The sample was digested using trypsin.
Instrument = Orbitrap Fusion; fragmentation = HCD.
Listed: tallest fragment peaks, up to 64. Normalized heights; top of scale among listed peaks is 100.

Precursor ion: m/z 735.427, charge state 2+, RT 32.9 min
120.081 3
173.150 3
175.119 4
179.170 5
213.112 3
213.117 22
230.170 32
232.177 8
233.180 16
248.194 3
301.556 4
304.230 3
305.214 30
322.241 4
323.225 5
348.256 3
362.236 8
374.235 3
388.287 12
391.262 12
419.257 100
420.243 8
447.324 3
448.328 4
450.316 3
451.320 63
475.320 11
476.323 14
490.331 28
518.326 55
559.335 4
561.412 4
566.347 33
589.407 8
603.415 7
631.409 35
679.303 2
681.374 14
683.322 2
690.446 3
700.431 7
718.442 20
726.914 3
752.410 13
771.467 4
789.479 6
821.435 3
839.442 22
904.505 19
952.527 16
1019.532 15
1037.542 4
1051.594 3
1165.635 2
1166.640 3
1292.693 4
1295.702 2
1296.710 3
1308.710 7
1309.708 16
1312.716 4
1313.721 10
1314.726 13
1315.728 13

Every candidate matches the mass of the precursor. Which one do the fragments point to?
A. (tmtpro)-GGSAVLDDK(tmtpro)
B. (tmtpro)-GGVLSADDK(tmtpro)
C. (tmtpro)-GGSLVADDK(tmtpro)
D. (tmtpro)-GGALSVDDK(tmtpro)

B - (tmtpro)-GGVLSADDK(tmtpro).

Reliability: very strong, 99%
Ions assigned:
intact tag	305.21
b1	362.24
a2	391.26
b2	419.26
y1	451.32
a3	490.33
b3	518.33
y2	566.35
a4	603.42
b4	631.41
y3	681.37
a5	690.45
b5-H2O	700.43
b5	718.44
parent-NH3 2+	726.91
y4	752.41
b6-H2O	771.47
b6	789.48
y5-H2O	821.44
y5	839.44
b7	904.51
y6	952.53
b8	1019.53
y7	1051.59